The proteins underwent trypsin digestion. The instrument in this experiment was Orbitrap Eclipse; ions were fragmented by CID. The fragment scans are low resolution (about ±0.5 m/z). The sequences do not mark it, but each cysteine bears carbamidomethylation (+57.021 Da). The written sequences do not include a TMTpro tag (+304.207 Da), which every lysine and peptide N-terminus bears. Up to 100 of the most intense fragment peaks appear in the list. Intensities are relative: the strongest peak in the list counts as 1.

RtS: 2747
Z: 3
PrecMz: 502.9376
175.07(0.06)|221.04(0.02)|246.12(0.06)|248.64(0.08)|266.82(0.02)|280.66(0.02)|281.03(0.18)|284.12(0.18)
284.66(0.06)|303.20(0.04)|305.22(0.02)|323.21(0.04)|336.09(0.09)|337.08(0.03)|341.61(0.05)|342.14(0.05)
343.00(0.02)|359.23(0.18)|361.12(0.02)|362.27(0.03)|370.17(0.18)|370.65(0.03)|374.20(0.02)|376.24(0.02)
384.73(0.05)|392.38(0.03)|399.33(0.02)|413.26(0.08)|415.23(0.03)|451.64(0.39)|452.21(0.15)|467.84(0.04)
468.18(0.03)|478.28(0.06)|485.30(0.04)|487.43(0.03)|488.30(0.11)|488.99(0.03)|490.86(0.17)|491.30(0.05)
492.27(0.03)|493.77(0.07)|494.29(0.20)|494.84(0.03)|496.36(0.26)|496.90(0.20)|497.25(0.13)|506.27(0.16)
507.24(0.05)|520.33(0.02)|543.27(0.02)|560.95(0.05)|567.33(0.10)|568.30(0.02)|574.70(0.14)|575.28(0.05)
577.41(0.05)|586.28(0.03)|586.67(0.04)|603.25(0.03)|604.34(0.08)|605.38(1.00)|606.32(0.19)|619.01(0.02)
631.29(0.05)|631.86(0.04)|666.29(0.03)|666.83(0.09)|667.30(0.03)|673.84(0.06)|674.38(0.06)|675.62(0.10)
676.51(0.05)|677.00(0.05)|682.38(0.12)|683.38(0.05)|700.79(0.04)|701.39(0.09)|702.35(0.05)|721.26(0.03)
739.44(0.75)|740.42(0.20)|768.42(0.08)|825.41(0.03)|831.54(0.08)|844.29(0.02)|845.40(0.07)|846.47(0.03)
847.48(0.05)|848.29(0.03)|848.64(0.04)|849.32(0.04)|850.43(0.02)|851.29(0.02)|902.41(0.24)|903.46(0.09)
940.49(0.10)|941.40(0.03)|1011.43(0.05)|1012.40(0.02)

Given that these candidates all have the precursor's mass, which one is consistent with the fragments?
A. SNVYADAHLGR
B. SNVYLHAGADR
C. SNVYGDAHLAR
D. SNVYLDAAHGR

Chosen: C (SNVYGDAHLAR).

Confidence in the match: very high
Peak assignments: 175.07 [y1 +R], 246.12 [y2 +A], 359.23 [y3 +L], 496.36 [y4 +H], 248.64 [y4^2], 567.33 [y5 +A], 284.12 [y5^2], 682.38 [y6 +D], 739.44 [y7 +G], 370.17 [y7^2], 902.41 [y8 +Y], 451.64 [y8^2], 506.27 [b2 +SN], 605.38 [b3 +V], 768.42 [b4 +Y], 825.41 [b5 +G], 940.49 [b6 +D], 1011.43 [b7 +A], 574.70 [b8^2 +H], 666.83 [b10^2 +LA], 488.30 [b2-H2O], 577.41 [a3], 496.90 [prec-H2O^3], 507.24 [b2 M+1], 568.30 [y5 M+1], 606.32 [b3 M+1], 683.38 [y6 M+1], 740.42 [y7 M+1], 903.46 [y8 M+1], 941.40 [b6 M+1], 1012.40 [b7 M+1]